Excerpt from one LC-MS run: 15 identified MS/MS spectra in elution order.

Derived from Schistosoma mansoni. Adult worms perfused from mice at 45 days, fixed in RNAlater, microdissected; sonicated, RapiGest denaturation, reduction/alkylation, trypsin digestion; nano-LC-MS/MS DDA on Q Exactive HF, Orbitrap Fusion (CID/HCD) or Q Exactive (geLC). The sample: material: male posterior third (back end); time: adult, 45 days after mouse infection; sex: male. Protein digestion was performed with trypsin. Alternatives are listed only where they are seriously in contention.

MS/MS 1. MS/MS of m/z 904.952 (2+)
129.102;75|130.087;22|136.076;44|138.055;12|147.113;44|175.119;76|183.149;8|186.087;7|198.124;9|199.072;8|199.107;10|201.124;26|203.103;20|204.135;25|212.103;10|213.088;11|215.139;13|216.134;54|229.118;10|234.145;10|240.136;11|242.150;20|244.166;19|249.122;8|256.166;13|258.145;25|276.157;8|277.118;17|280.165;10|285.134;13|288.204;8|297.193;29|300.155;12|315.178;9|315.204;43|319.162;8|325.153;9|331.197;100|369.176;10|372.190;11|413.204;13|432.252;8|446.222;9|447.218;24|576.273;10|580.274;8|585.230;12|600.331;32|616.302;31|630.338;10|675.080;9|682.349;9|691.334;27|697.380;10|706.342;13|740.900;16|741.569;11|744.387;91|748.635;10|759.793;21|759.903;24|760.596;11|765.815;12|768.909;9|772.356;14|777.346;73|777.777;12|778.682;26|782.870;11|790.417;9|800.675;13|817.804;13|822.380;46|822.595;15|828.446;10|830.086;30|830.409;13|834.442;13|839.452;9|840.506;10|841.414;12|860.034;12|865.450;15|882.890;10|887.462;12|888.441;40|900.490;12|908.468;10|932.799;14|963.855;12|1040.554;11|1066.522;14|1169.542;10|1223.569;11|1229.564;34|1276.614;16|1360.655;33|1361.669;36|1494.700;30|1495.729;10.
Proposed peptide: SKVPSSASSAYPTVDGQK [strong, 90%]
PTMs: none | Species: Schistosoma mansoni
Peaks accounted for:
- 129.102: y1-18
- 130.087: y1-17
- 136.076: imm. Y
- 147.113: y1
- 198.124: b2-18
- 199.107: b2-17
- 216.134: b2
- 258.145: y2-17
- 297.193: b3-18
- 315.204: b3
- 413.204: PTVD internal
- 447.218: y4
- 744.387: b8
- 1494.700: y15

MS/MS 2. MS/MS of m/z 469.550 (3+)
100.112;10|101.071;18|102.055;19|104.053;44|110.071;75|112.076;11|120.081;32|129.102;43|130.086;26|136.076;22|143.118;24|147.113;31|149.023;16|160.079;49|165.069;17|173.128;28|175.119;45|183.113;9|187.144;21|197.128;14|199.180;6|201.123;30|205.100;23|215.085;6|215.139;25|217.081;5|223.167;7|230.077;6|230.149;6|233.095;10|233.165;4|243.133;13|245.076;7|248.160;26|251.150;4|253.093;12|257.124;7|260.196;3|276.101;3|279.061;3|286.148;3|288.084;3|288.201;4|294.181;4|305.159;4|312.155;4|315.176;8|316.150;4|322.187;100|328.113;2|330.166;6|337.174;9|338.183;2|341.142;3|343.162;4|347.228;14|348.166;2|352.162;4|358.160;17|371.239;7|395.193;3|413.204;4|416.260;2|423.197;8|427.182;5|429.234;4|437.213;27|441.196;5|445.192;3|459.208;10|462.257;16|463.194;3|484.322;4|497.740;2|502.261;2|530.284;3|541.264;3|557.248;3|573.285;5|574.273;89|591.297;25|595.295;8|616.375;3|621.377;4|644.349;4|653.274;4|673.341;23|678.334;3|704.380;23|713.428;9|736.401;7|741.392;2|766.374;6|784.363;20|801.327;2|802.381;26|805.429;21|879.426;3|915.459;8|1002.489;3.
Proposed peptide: M(+15.99)QESLEVHDFR [very strong, 99%]
PTMs: oxidation on M1 | Species: Schistosoma mansoni
Peaks accounted for:
- 101.071: imm. Q
- 102.055: imm. E
- 104.053: imm. M
- 110.071: imm. H
- 120.081: imm. F
- 175.119: y1
- 276.101: b2
- 305.159: y2-17
- 312.155: ESL-18 internal
- 322.187: y2
- 330.166: ESL internal
- 337.174: y5^2
- 352.162: VHD internal
- 429.234: SLEV internal
- 437.213: y3
- 459.208: ESLE internal
- 541.264: b5-64
- 557.248: y4-17
- 574.273: y4
- 673.341: y5
- 802.381: y6
- 915.459: y7

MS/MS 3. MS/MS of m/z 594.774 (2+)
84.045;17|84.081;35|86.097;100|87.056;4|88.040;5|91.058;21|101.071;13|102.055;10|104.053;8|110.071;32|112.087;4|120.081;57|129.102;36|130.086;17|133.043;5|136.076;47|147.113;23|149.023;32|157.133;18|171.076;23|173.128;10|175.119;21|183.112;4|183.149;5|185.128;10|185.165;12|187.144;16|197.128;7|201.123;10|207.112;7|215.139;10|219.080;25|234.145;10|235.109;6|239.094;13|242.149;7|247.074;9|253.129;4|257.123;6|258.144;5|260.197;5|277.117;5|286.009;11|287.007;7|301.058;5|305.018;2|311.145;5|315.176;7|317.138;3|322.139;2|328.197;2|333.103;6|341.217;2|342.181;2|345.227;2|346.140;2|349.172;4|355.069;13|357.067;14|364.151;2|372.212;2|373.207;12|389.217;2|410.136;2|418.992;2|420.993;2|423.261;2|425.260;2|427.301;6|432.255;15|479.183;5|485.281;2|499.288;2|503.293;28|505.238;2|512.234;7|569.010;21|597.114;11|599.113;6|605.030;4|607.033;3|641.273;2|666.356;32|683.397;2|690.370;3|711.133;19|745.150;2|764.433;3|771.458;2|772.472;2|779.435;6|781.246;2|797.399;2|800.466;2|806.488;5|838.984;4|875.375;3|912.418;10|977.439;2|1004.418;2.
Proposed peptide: LAESFEYDSK [very strong, 99%]
PTMs: none | Species: Schistosoma mansoni
Peaks accounted for:
- 84.045: imm. E-18
- 84.081: imm. K-17
- 86.097: imm. L/I
- 88.040: imm. D
- 102.055: imm. E
- 120.081: imm. F
- 129.102: y1-18
- 130.086: y1-17
- 136.076: imm. Y
- 147.113: y1
- 157.133: a2
- 185.128: b2
- 234.145: y2
- 346.140: ESF-18 internal
- 349.172: y3
- 364.151: ESF internal
- 512.234: y4
- 641.273: y5
- 875.375: y7
- 1004.418: y8

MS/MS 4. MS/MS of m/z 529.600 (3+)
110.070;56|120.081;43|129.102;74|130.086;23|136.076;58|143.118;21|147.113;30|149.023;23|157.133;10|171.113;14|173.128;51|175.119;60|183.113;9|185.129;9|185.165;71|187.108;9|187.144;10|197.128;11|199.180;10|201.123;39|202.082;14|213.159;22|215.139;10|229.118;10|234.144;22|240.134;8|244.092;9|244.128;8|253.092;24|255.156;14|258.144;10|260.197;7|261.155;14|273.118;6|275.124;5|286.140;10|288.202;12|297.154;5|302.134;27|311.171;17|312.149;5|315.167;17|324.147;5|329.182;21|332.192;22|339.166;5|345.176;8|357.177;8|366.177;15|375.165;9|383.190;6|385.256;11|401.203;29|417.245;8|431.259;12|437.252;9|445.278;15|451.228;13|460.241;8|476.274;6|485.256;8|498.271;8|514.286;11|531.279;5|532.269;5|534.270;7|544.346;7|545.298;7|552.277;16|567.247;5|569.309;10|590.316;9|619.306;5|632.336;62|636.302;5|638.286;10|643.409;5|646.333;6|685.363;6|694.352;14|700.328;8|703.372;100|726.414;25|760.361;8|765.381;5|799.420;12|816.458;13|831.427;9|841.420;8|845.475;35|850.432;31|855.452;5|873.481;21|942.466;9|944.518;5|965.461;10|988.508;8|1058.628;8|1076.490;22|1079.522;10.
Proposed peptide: VANSLHDPYNLESK [very strong, 99%]
PTMs: none | Species: Schistosoma mansoni
Peaks accounted for:
- 110.070: imm. H
- 129.102: y1-18
- 130.086: y1-17
- 136.076: imm. Y
- 143.118: a2
- 147.113: y1
- 171.113: b2
- 234.144: y2
- 345.176: y3-18
- 476.274: y4
- 590.316: y5
- 700.328: y12-17^2
- 850.432: y7
- 965.461: y8

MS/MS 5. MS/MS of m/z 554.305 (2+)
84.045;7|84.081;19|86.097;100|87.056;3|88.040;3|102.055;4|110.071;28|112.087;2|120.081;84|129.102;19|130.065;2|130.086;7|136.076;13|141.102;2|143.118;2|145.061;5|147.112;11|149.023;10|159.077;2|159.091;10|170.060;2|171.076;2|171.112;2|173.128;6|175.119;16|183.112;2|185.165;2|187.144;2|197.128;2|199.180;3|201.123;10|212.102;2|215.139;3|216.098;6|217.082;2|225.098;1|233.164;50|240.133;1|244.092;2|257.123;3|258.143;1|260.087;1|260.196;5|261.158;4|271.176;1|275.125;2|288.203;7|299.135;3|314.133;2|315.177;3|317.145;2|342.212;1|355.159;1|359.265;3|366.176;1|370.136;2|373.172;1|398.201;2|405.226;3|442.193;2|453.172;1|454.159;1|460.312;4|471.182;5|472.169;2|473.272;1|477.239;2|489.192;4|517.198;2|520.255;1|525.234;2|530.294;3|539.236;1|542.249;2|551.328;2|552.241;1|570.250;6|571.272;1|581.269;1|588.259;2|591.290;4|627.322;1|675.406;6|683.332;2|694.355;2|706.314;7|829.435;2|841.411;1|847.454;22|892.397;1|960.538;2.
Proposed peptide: FIGDSQTVLK [very strong, 99%]
PTMs: none
Peaks accounted for:
- 84.045: imm. Q-17
- 84.081: imm. K-17
- 86.097: imm. L/I
- 88.040: imm. D
- 120.081: imm. F
- 129.102: y1-18
- 130.086: y1-17
- 143.118: IG-28 internal
- 147.112: y1
- 171.112: IG internal
- 173.128: TV-28 internal
- 183.112: TV-18 internal
- 201.123: TV internal
- 216.098: SQ internal
- 233.164: a2
- 260.087: GDS internal
- 260.196: y2
- 261.158: b2
- 299.135: SQT-18 internal
- 317.145: SQT internal
- 359.265: y3
- 373.172: IGDS internal
- 460.312: y4
- 675.406: y6
- 829.435: y8-18
- 847.454: y8
- 960.538: y9

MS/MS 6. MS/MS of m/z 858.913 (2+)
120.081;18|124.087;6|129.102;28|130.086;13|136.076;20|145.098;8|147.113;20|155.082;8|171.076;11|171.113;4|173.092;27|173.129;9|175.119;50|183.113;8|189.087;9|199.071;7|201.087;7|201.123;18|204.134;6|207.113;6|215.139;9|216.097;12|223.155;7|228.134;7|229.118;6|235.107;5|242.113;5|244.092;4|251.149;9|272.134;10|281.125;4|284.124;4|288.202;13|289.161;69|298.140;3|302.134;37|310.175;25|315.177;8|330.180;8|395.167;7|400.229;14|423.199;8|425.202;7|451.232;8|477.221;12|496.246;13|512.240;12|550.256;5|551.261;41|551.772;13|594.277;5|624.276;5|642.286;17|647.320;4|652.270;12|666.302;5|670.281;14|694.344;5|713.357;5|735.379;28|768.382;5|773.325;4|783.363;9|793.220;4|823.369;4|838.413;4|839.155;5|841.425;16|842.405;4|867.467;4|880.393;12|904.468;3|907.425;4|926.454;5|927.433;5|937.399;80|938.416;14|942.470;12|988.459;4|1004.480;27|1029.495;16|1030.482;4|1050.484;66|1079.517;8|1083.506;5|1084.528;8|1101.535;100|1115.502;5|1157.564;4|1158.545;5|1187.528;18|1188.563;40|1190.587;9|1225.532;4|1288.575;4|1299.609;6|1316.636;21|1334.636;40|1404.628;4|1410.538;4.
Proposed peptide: TAEVQSPPGDTVSC(+57.02)LR [very strong, 99%]
PTMs: carbamidomethylation on C14 | Species: Schistosoma mansoni
Peaks accounted for:
- 145.098: a2
- 155.082: b2-18
- 173.092: b2
- 175.119: y1
- 284.124: b3-18
- 288.202: y2
- 302.134: b3
- 512.240: b5-17
- 735.379: y6
- 907.425: y8
- 1004.480: y9
- 1101.535: y10
- 1188.563: y11
- 1299.609: y12-17
- 1316.636: y12

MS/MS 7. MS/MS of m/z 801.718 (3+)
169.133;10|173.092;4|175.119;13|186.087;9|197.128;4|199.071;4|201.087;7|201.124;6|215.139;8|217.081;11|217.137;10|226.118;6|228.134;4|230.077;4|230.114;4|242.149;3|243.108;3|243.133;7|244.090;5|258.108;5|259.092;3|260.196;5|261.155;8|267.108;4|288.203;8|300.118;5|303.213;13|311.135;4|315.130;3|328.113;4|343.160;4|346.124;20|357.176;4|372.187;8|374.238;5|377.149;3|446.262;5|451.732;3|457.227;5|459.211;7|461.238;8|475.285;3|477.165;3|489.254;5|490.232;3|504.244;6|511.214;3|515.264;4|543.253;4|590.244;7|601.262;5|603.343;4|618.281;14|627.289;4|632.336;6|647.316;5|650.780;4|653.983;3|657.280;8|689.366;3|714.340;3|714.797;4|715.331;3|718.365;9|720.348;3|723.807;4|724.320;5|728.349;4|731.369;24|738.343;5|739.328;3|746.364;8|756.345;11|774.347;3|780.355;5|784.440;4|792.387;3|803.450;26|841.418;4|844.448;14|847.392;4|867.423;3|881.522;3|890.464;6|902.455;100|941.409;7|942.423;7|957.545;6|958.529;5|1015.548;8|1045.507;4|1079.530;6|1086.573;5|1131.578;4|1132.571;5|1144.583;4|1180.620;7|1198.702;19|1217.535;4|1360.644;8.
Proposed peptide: GGAEDTYKHEQTELLLNDQNK [strong, 90%]
PTMs: none
Peaks accounted for:
- 186.087: b3
- 261.155: y2
- 315.130: b4
- 357.176: y6-18^2
- 372.187: y3-17
- 504.244: y4
- 601.262: y5-17
- 618.281: y5
- 650.780: b12-17^2
- 714.340: y6-17
- 714.797: b13-18^2
- 723.807: b13^2
- 731.369: y6
- 780.355: b14^2
- 844.448: y7
- 941.409: b9-18
- 957.545: y8
- 1086.573: y9

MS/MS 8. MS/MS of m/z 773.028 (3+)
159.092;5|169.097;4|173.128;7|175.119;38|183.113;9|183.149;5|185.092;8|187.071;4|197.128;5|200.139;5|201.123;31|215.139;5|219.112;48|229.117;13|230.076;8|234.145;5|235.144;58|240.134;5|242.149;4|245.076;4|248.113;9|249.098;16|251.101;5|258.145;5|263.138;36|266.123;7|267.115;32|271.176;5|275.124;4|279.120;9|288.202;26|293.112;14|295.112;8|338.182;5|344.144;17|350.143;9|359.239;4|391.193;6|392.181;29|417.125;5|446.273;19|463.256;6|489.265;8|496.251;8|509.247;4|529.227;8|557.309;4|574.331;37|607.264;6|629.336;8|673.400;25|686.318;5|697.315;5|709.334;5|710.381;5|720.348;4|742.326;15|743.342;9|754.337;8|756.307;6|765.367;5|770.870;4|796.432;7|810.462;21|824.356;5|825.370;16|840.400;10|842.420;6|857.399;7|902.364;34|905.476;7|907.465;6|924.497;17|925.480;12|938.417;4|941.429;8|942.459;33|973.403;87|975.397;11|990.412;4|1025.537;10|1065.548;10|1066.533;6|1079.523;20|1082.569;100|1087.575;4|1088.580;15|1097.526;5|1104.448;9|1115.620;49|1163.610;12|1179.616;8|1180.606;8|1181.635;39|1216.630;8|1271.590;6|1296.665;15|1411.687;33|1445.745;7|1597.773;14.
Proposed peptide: VYEVNDGEDDVGTNHVQSALR [very strong, 99%]
PTMs: none | Species: Schistosoma mansoni
Peaks accounted for:
- 175.119: y1
- 187.071: GE internal
- 201.123: EV-28 internal
- 229.117: EV internal
- 230.076: ND internal
- 235.144: a2
- 240.134: VGT-18 internal
- 245.076: ED internal
- 258.145: VGT internal
- 263.138: b2
- 271.176: y2-17
- 288.202: y2
- 293.112: YE internal
- 359.239: y3
- 392.181: b3
- 417.125: DGED internal
- 446.273: y4
- 557.309: y5-17
- 574.331: y5
- 673.400: y6
- 770.870: y14^2
- 810.462: y7
- 907.465: y8-17
- 924.497: y8
- 1025.537: y9
- 1065.548: y10-17
- 1082.569: y10
- 1163.610: y11-18
- 1181.635: y11
- 1296.665: y12
- 1411.687: y13
- 1597.773: y15

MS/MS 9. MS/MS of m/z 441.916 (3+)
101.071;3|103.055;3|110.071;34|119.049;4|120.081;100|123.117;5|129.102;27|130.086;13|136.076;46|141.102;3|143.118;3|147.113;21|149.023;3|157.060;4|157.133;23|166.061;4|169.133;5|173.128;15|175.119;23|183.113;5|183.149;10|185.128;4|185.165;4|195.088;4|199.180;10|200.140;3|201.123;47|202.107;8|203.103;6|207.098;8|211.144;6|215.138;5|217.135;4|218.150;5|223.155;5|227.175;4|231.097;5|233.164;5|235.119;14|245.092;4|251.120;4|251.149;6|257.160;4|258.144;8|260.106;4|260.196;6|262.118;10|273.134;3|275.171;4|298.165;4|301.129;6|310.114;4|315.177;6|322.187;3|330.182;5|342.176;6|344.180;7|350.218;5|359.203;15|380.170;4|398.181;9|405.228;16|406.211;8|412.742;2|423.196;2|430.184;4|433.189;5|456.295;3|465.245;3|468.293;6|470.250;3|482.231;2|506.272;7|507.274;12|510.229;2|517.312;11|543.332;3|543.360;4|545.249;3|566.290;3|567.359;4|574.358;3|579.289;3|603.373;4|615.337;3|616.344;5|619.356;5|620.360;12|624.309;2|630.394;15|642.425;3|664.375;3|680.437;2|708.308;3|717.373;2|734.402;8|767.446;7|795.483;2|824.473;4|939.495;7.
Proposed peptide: AISLDGHLSVGVR [very strong, 99%]
PTMs: none | Species: Schistosoma mansoni
Peaks accounted for:
- 110.071: imm. H
- 157.133: a2
- 175.119: y1
- 185.128: b2
- 257.160: y2-17
- 412.742: y8^2
- 470.250: y9^2
- 517.312: y5
- 630.394: y6
- 767.446: y7
- 824.473: y8
- 939.495: y9

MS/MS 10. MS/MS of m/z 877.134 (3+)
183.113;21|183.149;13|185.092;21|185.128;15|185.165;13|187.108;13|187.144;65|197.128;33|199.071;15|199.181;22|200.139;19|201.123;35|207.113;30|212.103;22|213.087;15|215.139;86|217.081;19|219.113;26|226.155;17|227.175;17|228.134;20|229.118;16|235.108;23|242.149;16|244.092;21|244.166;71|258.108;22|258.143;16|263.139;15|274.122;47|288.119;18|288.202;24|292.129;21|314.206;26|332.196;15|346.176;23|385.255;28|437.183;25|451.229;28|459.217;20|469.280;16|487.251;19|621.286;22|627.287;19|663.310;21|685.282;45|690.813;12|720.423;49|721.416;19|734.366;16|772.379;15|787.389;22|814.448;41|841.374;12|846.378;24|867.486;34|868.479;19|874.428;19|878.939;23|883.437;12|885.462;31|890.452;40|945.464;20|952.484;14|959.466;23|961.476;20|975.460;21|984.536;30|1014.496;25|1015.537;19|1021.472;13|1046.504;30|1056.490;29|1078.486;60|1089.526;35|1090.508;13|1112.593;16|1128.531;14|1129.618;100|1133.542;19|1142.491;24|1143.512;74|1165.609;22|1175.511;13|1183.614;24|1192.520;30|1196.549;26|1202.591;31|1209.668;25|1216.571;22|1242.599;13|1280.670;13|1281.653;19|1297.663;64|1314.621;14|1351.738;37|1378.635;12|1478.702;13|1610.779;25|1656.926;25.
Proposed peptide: LSDKAESLGLVNSIIHDAGHTQVPK [strong, 90%]
PTMs: none | Species: Schistosoma mansoni
Peaks accounted for:
- 183.113: b2-18
- 201.123: b2
- 226.155: y2-18
- 244.166: y2
- 258.143: b5^2
- 451.229: b9^2
- 627.287: b6-17
- 883.437: b9-18
- 952.484: y9
- 984.536: y19-18^2
- 1089.526: y10
- 1209.668: b12-18
- 1297.663: b13-17

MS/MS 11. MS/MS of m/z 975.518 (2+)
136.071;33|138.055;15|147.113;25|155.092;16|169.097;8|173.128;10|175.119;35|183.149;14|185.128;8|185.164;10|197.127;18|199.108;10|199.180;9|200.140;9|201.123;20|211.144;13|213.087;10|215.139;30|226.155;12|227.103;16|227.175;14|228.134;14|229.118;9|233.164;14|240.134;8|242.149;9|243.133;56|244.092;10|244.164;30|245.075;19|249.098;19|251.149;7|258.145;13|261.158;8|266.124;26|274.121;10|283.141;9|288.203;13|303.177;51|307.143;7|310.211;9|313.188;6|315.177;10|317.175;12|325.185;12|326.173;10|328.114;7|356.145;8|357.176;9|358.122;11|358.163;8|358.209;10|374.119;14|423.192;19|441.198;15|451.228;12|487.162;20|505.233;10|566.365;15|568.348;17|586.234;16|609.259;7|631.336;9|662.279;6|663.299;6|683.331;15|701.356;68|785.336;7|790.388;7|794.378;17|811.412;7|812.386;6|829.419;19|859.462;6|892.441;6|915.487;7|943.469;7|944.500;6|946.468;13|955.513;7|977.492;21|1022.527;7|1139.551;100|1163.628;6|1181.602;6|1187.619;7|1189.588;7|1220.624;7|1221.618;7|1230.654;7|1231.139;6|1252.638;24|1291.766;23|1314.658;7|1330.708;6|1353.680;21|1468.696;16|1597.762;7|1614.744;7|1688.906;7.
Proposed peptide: HQTALNELALEVENLQK [strong, 90%]
PTMs: none
Peaks accounted for:
- 147.113: y1
- 249.098: b2-17
- 258.145: y2-17
- 266.124: b2
- 631.336: y5
- 794.378: b7
- 955.513: y8-17
- 1220.624: b11
- 1221.618: b11 iso1

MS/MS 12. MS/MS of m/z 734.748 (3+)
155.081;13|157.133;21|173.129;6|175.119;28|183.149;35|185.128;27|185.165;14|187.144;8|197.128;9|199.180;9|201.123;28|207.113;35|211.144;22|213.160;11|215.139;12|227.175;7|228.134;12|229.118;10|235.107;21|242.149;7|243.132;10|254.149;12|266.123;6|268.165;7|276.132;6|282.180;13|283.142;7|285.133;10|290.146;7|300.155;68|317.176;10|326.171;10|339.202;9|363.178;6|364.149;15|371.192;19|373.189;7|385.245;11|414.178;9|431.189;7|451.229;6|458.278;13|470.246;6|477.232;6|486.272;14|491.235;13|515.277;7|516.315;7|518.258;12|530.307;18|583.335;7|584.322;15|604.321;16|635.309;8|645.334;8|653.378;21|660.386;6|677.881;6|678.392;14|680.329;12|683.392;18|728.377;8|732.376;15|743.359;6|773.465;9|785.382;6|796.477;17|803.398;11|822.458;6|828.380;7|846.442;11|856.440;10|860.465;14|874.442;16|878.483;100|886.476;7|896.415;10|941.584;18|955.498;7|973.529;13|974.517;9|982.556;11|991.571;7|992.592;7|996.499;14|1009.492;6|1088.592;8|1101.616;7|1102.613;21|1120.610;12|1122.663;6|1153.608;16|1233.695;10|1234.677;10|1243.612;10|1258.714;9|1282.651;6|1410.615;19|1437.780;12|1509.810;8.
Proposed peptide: LADIAPIAGFIEIPQHQLQK [very strong, 99%]
PTMs: none | Species: Schistosoma mansoni
Peaks accounted for:
- 157.133: a2
- 185.128: b2
- 242.149: IAG internal
- 276.132: AGF internal
- 282.180: IAP internal
- 300.155: b3
- 339.202: IPQ internal
- 363.178: PQH internal
- 371.192: ADIA internal
- 486.272: PIAGF internal
- 491.235: PQHQ internal
- 516.315: y4
- 604.321: PQHQL internal
- 653.378: y5
- 732.376: PQHQLQ internal
- 878.483: y7
- 991.571: y8
- 1101.616: prec^2
- 1102.613: y9-18
- 1120.610: y9
- 1233.695: y10
- 1437.780: y12

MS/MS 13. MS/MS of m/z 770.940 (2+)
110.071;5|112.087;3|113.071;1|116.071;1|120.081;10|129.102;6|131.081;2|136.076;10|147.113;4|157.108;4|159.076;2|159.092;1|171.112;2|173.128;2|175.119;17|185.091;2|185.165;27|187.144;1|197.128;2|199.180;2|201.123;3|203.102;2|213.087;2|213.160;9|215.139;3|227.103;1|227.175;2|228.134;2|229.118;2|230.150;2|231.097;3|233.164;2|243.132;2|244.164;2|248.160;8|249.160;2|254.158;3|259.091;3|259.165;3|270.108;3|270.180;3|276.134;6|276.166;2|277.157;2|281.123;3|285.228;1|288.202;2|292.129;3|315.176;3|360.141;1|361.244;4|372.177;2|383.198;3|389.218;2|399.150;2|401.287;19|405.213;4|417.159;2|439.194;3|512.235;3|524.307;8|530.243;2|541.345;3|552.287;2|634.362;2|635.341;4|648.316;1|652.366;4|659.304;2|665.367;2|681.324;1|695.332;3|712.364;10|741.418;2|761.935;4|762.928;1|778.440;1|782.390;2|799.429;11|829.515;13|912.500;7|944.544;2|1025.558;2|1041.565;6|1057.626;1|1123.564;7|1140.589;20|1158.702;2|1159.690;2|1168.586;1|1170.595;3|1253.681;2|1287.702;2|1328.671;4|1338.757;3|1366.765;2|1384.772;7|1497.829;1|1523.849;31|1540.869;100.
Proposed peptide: RPETLDSLLDLLR [very strong, 99%]
PTMs: none | Species: Schistosoma mansoni
Peaks accounted for:
- 112.087: imm. R-17
- 157.108: y1-18
- 175.119: y1
- 254.158: b2
- 288.202: y2
- 383.198: b3
- 401.287: y3
- 695.332: b6-17
- 712.364: b6
- 761.935: prec-18^2
- 829.515: y7
- 944.544: y8
- 1025.558: b9
- 1057.626: y9
- 1123.564: b10-17
- 1140.589: b10
- 1253.681: b11
- 1287.702: y11
- 1338.757: a12
- 1366.765: b12
- 1384.772: y12
- 1540.869: prec
Likely co-fragmented peptide: VLGTEELFQYLTK/2 at m/z 770.91, with y1 147.113, b2 213.160, y2 248.160, b3 270.180, y3 361.244, y4 524.307, y5 652.366, y8 1041.565, y11 1328.671

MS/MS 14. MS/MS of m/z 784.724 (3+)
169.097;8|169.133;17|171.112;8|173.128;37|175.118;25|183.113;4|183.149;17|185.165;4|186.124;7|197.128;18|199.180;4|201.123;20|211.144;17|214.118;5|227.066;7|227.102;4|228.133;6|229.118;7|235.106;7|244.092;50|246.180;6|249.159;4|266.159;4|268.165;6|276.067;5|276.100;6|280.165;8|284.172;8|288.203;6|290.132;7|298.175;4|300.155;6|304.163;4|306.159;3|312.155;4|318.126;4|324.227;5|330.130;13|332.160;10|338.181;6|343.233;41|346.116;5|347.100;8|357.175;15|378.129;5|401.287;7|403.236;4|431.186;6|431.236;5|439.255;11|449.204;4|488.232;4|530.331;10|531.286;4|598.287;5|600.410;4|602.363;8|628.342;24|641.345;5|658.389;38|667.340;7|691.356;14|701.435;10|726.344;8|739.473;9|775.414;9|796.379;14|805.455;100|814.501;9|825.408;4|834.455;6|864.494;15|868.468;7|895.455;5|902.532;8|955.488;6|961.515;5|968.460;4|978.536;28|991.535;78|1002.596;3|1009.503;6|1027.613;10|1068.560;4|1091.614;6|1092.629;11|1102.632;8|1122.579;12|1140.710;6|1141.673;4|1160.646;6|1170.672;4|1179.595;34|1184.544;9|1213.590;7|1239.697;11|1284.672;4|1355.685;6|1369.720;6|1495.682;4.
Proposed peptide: DQIIPIIDLM(+15.99)SEYNPYFHK [strong, 90%]
PTMs: oxidation on M10 | Species: Schistosoma mansoni
Peaks accounted for:
- 227.066: b2-17
- 244.092: b2
- 266.159: y2-18
- 284.172: y2
- 357.175: b3
- 431.236: y3
- 691.356: y5
- 968.460: y7
- 1184.544: y9
- 1495.682: y12-64

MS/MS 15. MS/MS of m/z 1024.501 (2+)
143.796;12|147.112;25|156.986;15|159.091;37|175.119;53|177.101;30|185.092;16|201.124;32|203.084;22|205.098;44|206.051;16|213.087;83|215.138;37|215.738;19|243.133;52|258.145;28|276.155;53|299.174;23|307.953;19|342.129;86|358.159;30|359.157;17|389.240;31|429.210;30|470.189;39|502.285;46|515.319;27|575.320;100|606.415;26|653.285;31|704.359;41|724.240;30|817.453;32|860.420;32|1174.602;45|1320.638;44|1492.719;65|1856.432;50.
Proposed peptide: GFSPDEQLDEIIEWLEK [very strong, 99%]
PTMs: none | Species: Schistosoma mansoni
Peaks accounted for:
- 147.112: y1
- 159.091: imm. W
- 177.101: a2
- 205.098: b2
- 258.145: y2-18
- 276.155: y2
- 342.129: PDE internal
- 358.159: LDE internal
- 389.240: y3
- 470.189: PDEQ internal
- 575.320: y4
- 704.359: y5
- 817.453: y6
- 1174.602: y9